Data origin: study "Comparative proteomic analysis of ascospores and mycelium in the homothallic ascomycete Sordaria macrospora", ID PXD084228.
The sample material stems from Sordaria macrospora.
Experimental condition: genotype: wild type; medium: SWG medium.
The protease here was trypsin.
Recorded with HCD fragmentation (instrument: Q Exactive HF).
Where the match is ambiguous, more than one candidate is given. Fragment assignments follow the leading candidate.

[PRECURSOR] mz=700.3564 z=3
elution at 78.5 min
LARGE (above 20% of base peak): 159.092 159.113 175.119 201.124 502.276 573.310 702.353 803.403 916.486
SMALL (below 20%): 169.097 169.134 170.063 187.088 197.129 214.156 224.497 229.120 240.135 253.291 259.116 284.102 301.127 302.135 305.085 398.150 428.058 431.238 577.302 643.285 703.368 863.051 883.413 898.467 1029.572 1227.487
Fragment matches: 175.119 = y1 | 431.238 = y4 | 502.276 = y5 | 573.310 = y6 | 702.353 = y7 | 803.403 = y8 | 916.486 = y9 | 1029.572 = y10 | 229.120 = b2 | 643.285 = b5 | 201.124 = a2 | 169.097 = int. PA | 240.135 = int. PAA | 302.135 = int. TEA | 159.092 = immonium W
Interpretation: DLWNNPAATSLLTEAANAAR 99%
Calculated monoisotopic mass: 2098.0443 Da | Precursor error: +1.4 ppm | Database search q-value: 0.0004 | Species: Sordaria macrospora